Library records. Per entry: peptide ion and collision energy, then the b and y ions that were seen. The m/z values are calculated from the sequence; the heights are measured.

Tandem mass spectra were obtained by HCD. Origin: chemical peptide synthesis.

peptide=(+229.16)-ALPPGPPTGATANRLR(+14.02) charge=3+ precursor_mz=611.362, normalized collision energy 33
189.135 19 y1
301.207 30 b1
372.727 2 y6^2+
408.246 1 y7^2+
414.291 76 b2
436.757 3 y8^2+
535.807 3 y10^2+
584.333 13 y11^2+
612.844 5 y12^2+
643.400 1 y5
661.370 19 y13^2+
665.418 48 b5
709.897 100 y14^2+
744.448 2 y6
765.933 6 b14^2+
766.439 18 y15^2+
815.485 2 y7
822.475 9 b15^2+
872.506 2 y8
973.554 2 y9
1070.607 5 y10

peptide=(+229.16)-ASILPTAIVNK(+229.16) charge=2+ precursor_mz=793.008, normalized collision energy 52
301.207 63 b1
376.276 9 y1
388.239 100 b2
490.319 7 y2
501.323 24 b3
589.387 3 y3
614.407 11 b4
812.508 1 b6

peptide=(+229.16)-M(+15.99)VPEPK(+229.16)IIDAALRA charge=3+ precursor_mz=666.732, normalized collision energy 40
246.156 3 y2
377.206 21 b1
430.277 24 y4
476.274 12 b2
501.314 100 y5
578.844 8 b6^2+
616.341 9 y6
635.386 26 b7^2+
648.914 91 y10^2+
702.369 5 b4
713.435 5 y11^2+
729.425 10 y7
749.441 9 b9^2+
761.961 65 y12^2+
811.496 10 y13^2+
820.478 3 b11^2+
842.509 12 y8
1296.820 6 y10
1425.863 2 y11
1522.915 3 y12

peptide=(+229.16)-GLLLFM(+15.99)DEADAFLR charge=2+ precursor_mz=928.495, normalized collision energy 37
175.119 33 y1
287.192 26 b1
288.203 5 y2
400.276 53 b2
435.271 5 y3
506.309 100 y4
513.360 71 b3
621.336 5 y5
626.444 63 b4
692.373 14 y6
773.512 33 b5
821.415 41 y7
936.442 12 y8
1035.575 5 b7
1083.478 2 y9
1164.617 1 b8
1230.546 3 y10
1343.630 2 y11
1350.681 4 b10
1421.718 2 b11
1456.714 1 y12
1568.787 1 b12

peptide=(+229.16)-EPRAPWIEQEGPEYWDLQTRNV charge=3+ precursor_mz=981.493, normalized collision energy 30
232.129 3 y2
306.687 11 b3^2+
342.206 7 b4^2+
359.213 56 b1
388.230 5 y3
390.732 2 b5^2+
483.772 11 b6^2+
489.278 14 y4
540.314 18 b7^2+
604.835 52 b8^2+
612.367 4 b3
617.337 17 y5
668.864 45 b9^2+
683.404 3 b4
710.846 12 y11^2+
730.421 90 y6
733.385 100 b10^2+
739.357 5 y12^2+
761.896 50 b11^2+
803.878 2 y13^2+
810.423 4 b12^2+
845.448 27 y7
874.944 55 b13^2+
932.429 3 y15^2+
956.476 36 b14^2+
1031.527 32 y8
1049.515 12 b15^2+
1079.620 8 b7
1107.029 67 b16^2+
1163.571 6 b17^2+
1194.590 19 y9
1208.662 8 b8
1227.600 8 b18^2+
1292.633 33 y21^2+
1323.633 4 y10
1336.721 3 b9
1420.686 14 y11
1465.764 7 b10
1477.707 24 y12
1522.785 7 b11
1606.750 6 y13
1734.808 3 y14